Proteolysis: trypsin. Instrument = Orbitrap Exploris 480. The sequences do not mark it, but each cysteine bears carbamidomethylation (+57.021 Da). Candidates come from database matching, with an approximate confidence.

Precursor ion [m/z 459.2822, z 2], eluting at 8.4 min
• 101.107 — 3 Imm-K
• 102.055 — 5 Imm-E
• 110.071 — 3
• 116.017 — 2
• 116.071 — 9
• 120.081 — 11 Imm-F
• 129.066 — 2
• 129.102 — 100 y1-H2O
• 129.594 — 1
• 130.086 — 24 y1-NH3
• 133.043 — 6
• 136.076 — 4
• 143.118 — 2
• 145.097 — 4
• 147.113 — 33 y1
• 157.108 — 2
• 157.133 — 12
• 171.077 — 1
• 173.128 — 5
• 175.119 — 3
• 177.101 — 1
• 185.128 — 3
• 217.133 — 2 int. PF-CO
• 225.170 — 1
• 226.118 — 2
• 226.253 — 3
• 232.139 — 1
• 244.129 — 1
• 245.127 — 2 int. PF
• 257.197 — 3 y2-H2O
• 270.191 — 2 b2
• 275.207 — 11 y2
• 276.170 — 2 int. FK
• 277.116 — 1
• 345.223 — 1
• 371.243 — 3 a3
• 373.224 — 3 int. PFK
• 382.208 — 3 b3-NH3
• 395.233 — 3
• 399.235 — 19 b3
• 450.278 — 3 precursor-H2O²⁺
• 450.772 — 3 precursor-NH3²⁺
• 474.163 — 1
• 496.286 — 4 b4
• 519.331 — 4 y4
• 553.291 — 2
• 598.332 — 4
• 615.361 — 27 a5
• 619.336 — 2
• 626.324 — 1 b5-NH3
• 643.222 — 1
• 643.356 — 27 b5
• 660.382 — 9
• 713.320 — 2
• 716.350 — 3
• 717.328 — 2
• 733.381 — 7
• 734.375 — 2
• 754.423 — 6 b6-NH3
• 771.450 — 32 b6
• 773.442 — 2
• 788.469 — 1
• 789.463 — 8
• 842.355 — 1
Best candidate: RLEPFKK - 95%
PTMs: none | Formula: C43H72N12O10 | Calculated mass: 916.5494 Da | Mass error: +0.4 ppm | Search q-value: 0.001 | Neutral mass: 916.550 Da